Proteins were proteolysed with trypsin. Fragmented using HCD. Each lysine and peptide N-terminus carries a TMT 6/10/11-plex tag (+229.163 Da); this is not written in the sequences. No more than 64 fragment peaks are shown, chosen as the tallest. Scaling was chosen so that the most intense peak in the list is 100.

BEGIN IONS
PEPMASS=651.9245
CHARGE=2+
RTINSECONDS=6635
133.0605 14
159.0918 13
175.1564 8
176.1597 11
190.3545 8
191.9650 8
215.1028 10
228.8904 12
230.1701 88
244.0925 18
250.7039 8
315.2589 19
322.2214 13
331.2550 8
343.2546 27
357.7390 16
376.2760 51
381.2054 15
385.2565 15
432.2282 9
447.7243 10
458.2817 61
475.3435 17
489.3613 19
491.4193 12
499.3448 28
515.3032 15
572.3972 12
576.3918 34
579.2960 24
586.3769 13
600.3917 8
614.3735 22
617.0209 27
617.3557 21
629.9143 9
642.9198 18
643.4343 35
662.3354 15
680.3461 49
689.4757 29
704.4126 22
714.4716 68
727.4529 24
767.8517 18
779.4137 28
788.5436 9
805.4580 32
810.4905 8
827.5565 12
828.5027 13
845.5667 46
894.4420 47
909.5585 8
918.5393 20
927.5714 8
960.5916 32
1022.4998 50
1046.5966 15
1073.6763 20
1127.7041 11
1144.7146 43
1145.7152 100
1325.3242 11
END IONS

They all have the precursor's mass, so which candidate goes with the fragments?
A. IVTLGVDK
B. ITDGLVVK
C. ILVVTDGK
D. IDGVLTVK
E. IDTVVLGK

Pick D, IDGVLTVK.

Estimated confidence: very high, 99%
Ions assigned:
m/z 376.2760: y1
m/z 475.3435: y2
m/z 576.3918: y3
m/z 689.4757: y4
m/z 788.5436: y5
m/z 845.5667: y6
m/z 960.5916: y7
m/z 343.2546: b1
m/z 458.2817: b2
m/z 515.3032: b3
m/z 614.3735: b4
m/z 727.4529: b5
m/z 828.5027: b6
m/z 927.5714: b7
m/z 827.5565: y6-H2O
m/z 810.4905: b6-H2O
m/z 909.5585: b7-H2O
m/z 315.2589: a1
m/z 586.3769: a4
m/z 642.9198: p-H2O 2+
m/z 230.1701: tag ion